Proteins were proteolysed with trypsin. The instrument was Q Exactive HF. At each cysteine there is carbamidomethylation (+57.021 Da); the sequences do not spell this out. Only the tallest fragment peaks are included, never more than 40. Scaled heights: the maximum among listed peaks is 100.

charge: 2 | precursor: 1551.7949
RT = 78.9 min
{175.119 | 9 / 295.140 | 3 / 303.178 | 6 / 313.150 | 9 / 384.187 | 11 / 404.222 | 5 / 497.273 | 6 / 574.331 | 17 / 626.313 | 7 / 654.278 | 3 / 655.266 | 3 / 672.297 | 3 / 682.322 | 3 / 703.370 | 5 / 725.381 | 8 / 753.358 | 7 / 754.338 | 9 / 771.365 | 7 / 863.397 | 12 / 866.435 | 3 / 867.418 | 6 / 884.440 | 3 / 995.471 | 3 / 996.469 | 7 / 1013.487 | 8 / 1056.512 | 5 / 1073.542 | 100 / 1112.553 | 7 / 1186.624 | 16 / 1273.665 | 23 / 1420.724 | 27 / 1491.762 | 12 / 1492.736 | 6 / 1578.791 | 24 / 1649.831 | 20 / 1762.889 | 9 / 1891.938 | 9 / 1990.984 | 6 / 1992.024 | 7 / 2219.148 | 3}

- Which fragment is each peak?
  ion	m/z
y1+	175.12
int(PSQ-H2O)	295.14
y2+	303.18
int(PSQ)	313.15
int(PSQA)	384.19
y3+	404.22
int(PSQAI)	497.27
y5+	574.33
int(PSQAIE)	626.31
b7-H2O+	682.32
y6+	703.37
b8-H2O+	753.36
b8-NH3+	754.34
b8+	771.37
y7+	863.40
b9-H2O+	866.44
b9-NH3+	867.42
b9+	884.44
b10-H2O+	995.47
b10-NH3+	996.47
b10+	1013.49
y9-NH3+	1056.51
y9+	1073.54
b11+	1112.55
y10+	1186.62
y11+	1273.67
y12+	1420.72
y13+	1491.76
y14+	1578.79
y15+	1649.83
y16+	1762.89
y17+	1891.94
y20+	2219.15

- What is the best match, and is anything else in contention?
  VSNSPSQAIEVVELASAFSLPICEGLTQR, 99%

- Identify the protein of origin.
  Small ribosomal subunit protein mS39 (PTCD3, Q96EY7), residues 620 to 648.

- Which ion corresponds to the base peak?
  m/z 1073.542 = y9+; the last 9 residues (PICEGLTQR), charge 1+.

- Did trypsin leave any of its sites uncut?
  None were missed.

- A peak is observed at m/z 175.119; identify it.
  m/z 175.119 is y1+: the last residue (R), charge 1+.